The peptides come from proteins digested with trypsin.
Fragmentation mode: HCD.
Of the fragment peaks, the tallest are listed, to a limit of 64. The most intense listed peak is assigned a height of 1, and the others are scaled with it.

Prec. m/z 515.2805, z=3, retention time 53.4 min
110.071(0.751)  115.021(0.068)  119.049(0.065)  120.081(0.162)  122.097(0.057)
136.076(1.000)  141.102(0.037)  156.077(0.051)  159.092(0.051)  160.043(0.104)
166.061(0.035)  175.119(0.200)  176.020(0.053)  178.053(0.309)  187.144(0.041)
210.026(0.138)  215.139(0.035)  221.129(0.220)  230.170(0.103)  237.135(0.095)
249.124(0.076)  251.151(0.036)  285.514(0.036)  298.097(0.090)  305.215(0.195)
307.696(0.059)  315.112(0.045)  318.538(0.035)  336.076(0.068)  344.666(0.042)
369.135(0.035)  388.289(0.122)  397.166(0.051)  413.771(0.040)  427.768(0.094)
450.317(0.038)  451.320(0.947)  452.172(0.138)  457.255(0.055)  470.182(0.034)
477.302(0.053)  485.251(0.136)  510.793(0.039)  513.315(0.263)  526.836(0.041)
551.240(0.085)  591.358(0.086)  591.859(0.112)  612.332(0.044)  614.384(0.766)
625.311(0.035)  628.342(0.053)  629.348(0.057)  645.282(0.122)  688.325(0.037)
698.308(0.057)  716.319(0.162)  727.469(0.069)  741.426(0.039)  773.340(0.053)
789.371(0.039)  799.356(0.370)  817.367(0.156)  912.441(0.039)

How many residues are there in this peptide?
Length: 10 residues.

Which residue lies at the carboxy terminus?
K, lysine.

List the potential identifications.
{"TFVHC[+57.0215]ATIYK[+304.2071]": "very high"}

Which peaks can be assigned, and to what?
m/z 451.32: y1
m/z 614.38: y2
m/z 307.70: y2^2+
m/z 727.47: y3
m/z 249.12: b2
m/z 485.25: b4
m/z 645.28: b5
m/z 716.32: b6
m/z 817.37: b7
m/z 698.31: b6-18
m/z 799.36: b7-18
m/z 912.44: b8-18
m/z 221.13: a2
m/z 457.26: a4
m/z 688.33: a6
m/z 789.37: a7
m/z 187.14: int(TI-28)
m/z 215.14: int(TI)
m/z 237.14: int(VH)
m/z 298.10: int(HC[+57.0215])
m/z 369.14: int(HC[+57.0215]A)
m/z 397.17: int(VHC[+57.0215])
m/z 470.18: int(HC[+57.0215]AT)
m/z 110.07: Imm-H
m/z 120.08: Imm-F
m/z 136.08: Imm-Y
m/z 305.22: cleaved tag

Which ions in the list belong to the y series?
y1, y2 and y3.

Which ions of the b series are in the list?
b2, b4, b5, b6 and b7.

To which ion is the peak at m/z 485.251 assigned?
mz=485.251; ion=b4; description=the first 4 residues (TFVH), charge 1+